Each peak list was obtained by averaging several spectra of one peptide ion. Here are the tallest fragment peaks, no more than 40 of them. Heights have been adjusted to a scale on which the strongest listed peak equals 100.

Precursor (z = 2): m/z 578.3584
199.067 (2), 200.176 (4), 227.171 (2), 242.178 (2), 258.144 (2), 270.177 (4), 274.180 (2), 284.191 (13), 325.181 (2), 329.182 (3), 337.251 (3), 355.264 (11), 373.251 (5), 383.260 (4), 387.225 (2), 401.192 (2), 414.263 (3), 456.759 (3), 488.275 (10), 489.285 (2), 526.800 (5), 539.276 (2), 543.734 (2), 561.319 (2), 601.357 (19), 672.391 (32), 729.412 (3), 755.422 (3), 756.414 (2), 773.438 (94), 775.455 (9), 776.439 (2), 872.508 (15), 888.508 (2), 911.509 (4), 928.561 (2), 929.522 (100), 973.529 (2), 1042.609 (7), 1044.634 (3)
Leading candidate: LLGVTALDVVR - 0.99
Modified residues: none
Formula: C52H94N14O15
Intensity explained: 87%
Residues the ladder does not order: V10-R11
Annotation: 929.522 [y9] | 773.438 [y7] | 672.391 [y6] | 601.357 [y5] | 872.508 [y8] | 284.191 [b3] | 355.264 [a4] | 488.275 [y4] | 1042.609 [y10] | 373.251 [y3] | 270.177 [LGV internal] | 383.260 [b4] | 911.509 [y9-H2O] | 329.182 [GVTA internal] | 456.759 [y9-NH3++] | 755.422 [y7-H2O] | 227.171 [b2] | 489.285 [y4 M+1] | 387.225 [y7++] | 258.144 [GVT internal] | 274.180 [y2] | 756.414 [y7-NH3] | 401.192 [TALD internal]

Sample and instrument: Species sampled: Zea mays. Fragmentation: CID.